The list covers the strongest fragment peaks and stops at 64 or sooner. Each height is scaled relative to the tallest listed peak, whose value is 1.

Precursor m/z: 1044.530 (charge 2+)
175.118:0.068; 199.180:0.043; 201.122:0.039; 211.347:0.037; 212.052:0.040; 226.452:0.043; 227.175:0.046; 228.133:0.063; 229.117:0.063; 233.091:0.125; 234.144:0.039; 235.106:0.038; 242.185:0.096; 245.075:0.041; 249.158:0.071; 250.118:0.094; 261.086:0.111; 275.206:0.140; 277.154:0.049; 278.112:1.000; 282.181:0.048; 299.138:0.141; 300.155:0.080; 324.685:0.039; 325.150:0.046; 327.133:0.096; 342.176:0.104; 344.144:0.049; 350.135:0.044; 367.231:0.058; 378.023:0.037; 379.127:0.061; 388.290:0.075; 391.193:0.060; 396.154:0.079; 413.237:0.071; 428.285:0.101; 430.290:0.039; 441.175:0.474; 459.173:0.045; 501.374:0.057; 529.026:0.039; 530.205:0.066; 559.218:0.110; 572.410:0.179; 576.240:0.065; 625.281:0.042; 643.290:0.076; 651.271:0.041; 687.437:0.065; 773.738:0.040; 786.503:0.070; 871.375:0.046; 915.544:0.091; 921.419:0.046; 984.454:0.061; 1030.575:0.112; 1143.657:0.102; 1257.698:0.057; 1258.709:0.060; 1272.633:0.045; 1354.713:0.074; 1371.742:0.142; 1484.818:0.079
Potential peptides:
1. YNYYINNLDEVDALLKK, firm
Mods: none
Molecular formula: C96H146N22O30
Matched intensity: 72%
Bonds covered: 14 of 16
From protein: Tryptophan--tRNA ligase (Fjoh_0990, A5FLA4)
Taxon: Flavobacterium johnsoniae
Order not shown by the fragments: Y1-N2
Ion assignments:
175.118:0.068 "?"; 199.180:0.043 "internal LL-CO"; 201.122:0.039 "internal LD-CO"; 211.347:0.037 "?"; 212.052:0.040 "?"; 226.452:0.043 "?"; 227.175:0.046 "internal LL"; 228.133:0.063 "internal IN"; 229.117:0.063 "internal LD"; 233.091:0.125 "?"; 234.144:0.039 "?"; 235.106:0.038 "?"; 242.185:0.096 "internal LK"; 245.075:0.041 "internal DE"; 249.158:0.071 "internal YI-CO"; 250.118:0.094 "a2"; 261.086:0.111 "b2-NH3"; 275.206:0.140 "y2"; 277.154:0.049 "internal YI"; 278.112:1.000 "b2"; 282.181:0.048 "?"; 299.138:0.141 "internal YY-CO"; 300.155:0.080 "internal DAL"; 324.685:0.039 "?"; 325.150:0.046 "?"; 327.133:0.096 "internal YY"; 342.176:0.104 "internal INN"; 344.144:0.049 "internal DEV"; 350.135:0.044 "?"; 367.231:0.058 "?"; 378.023:0.037 "?"; 379.127:0.061 "?"; 388.290:0.075 "y3"; 391.193:0.060 "internal YIN"; 396.154:0.079 "?"; 413.237:0.071 "internal DALL"; 428.285:0.101 "?"; 430.290:0.039 "?"; 441.175:0.474 "b3"; 459.173:0.045 "internal DEVD"; 501.374:0.057 "y4"; 529.026:0.039 "?"; 530.205:0.066 "?"; 559.218:0.110 "?"; 572.410:0.179 "y5"; 576.240:0.065 "?"; 625.281:0.042 "?"; 643.290:0.076 "?"; 651.271:0.041 "?"; 687.437:0.065 "y6"; 773.738:0.040 "?"; 786.503:0.070 "y7"; 871.375:0.046 "?"; 915.544:0.091 "y8"; 921.419:0.046 "?"; 984.454:0.061 "?"; 1030.575:0.112 "y9"; 1143.657:0.102 "y10"; 1257.698:0.057 "y11"; 1258.709:0.060 "y11+i"; 1272.633:0.045 "?"; 1354.713:0.074 "y12-NH3"; 1371.742:0.142 "y12"; 1484.818:0.079 "y13"

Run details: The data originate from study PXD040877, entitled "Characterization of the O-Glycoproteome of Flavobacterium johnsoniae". Origin (species): Flavobacterium johnsoniae UW101. Sample details: strain: UW101; material: soluble fraction; extract: SDS-PAGE gel bands, trypsin digest. enzyme=trypsin. Recorded on Orbitrap Fusion Lumos.